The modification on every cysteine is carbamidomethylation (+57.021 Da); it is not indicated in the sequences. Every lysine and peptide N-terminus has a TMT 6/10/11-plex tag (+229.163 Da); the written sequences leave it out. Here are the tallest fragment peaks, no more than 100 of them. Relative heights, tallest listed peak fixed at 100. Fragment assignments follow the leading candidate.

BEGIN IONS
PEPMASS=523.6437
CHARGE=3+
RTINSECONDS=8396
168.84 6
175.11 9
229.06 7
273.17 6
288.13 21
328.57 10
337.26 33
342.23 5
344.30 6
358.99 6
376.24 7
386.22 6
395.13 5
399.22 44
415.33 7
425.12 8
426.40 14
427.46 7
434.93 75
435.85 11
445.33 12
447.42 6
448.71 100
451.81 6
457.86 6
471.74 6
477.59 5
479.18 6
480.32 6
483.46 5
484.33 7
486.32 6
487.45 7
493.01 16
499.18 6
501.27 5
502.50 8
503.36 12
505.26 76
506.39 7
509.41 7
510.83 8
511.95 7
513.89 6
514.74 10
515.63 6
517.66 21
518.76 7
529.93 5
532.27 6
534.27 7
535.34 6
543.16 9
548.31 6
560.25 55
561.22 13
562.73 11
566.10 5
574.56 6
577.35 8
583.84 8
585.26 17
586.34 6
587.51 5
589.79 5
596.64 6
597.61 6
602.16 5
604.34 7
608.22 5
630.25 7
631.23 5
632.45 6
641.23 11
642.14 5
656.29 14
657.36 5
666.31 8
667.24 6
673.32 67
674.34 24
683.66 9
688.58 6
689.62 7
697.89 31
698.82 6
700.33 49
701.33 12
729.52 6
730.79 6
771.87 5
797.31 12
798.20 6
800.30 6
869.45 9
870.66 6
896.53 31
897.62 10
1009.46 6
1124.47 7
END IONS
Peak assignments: 175.11 = y1 +R, 288.13 = y2 +I, 445.33 = y3 +R[Deamidated], 560.25 = y4 +D, 673.32 = y5 +L, 337.26 = y5++, 869.45 = y7 +PV, 434.93 = y7++, 493.01 = y8++ +D, 585.26 = b3 +EII, 700.33 = b4 +D, 797.31 = b5 +P, 399.22 = b5++, 896.53 = b6 +V, 448.71 = b6++, 1009.46 = b7 +L, 505.26 = b7++, 562.73 = b8++ +D, 641.23 = b9++ +R[Deamidated], 697.89 = b10++ +I, 543.16 = y4-NH3, 656.29 = y5-NH3, 426.40 = y7-H2O++, 517.66 = precursor-H2O+++, 561.22 = y4 isotope, 586.34 = b3 isotope, 657.36 = y5-NH3 isotope, 674.34 = y5 isotope, 701.33 = b4 isotope, 798.20 = b5 isotope, 897.62 = b6 isotope
Peptide: EIIDPVLDR[Deamidated]IR
P(correct): 0.90
Chemical formula: C67[13C]4H122N17[15N]O21
Mass error: -2.8 ppm
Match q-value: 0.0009
Species: Homo sapiens
Observed mass: 1567.909 Da
Order not fixed by the main ion series: E1-I3

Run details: Species sampled: Homo sapiens. Protease for the digest: trypsin. These are CID spectra acquired on Orbitrap Fusion. Fragment m/z values are accurate only to about 0.5.